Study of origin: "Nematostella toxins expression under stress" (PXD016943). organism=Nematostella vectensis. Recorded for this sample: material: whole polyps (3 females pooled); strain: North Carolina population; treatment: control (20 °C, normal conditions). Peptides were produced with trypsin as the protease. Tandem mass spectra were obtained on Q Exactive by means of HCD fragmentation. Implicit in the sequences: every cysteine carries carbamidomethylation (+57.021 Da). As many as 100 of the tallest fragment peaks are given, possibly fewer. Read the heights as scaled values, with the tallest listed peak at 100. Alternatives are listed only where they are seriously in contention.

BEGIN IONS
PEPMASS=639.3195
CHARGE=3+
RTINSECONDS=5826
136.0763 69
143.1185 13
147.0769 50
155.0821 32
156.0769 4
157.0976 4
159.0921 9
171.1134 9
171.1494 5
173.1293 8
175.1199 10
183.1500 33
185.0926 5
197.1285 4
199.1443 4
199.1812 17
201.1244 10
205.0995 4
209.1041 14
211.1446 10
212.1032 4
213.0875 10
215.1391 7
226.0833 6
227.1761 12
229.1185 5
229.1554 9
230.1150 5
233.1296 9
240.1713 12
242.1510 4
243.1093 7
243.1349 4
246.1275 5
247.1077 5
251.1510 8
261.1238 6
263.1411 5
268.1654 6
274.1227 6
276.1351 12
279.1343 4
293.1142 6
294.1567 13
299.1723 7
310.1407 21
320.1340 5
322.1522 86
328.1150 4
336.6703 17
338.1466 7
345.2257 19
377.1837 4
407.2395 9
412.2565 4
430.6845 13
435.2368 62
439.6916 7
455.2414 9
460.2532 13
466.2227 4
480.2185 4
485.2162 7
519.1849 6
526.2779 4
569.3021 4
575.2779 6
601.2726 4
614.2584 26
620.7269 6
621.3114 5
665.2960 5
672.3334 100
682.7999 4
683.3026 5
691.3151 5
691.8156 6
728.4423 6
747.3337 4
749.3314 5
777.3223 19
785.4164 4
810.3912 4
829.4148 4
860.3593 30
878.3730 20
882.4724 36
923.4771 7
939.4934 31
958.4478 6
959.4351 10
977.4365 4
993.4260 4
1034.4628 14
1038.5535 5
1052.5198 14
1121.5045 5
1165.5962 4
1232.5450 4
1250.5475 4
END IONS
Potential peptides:
  HAEFEYTVGPIPDDLGR, probable, 90%
Formula: C86H126N22O28
Precursor error: +13.3 ppm
Explained intensity: 54%
Protein's organism: Nematostella vectensis
Fragment annotation: imm Y 136.0763, internal LG-CO 143.1185, internal GP 155.0821, internal VG 157.0976, internal LG 171.1134, internal TV-CO 173.1293, y1 175.1199, internal PI-CO 183.1500, internal PD-CO 185.0926, internal TV 201.1244, b2 209.1041, internal PI 211.1446, internal PD 213.0875, internal DL 229.1185, b4^2 243.1093, internal GPI 268.1654, internal EY 293.1142, b3-H2O 320.1340, internal PDD 328.1150, y6^2 336.6703, b3 338.1466, y3 345.2257, b7-H2O^2 430.6845, b7^2 439.6916, y4 460.2532, b8-H2O^2 480.2185, b4 485.2162, y5 575.2779, b5 614.2584, y6 672.3334, a6 749.3314, b6 777.3223, y7 785.4164, b7-H2O 860.3593, b7 878.3730, y8 882.4724, y9 939.4934, b8-H2O 959.4351, b8 977.4365, b9 1034.4628, y10 1038.5535